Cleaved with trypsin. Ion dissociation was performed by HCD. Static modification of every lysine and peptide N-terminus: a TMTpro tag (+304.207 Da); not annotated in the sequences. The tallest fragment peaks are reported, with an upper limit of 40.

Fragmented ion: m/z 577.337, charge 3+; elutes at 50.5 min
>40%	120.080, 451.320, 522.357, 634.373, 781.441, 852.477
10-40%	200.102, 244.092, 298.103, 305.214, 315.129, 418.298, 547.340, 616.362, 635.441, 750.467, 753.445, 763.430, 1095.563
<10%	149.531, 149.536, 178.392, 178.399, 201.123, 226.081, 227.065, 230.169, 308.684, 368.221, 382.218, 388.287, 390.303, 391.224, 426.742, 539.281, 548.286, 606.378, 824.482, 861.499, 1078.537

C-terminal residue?
Lysine, symbol K.

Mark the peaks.
y1 451.320
y2 522.357
y3 635.441
y4 750.467
b1 418.298
b2 547.340
b3 634.373
b4 781.441
b5 852.477
b7 1095.563
y5-NH3 861.499
b3-H2O 616.362
b4-H2O 763.430
b7-NH3 1078.537
a1 390.303
a3 606.378
a4 753.445
a5 824.482
internal-AQ 200.102
internal-QD 244.092
internal-AQD 315.129
Imm-F 120.080
cleaved tag 305.214

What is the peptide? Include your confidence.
{"LESFAQDLAK": "firm, 99%"}

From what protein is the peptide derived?
Acetyl-CoA carboxylase (ACC1, Q00955), residues 2191 to 2200.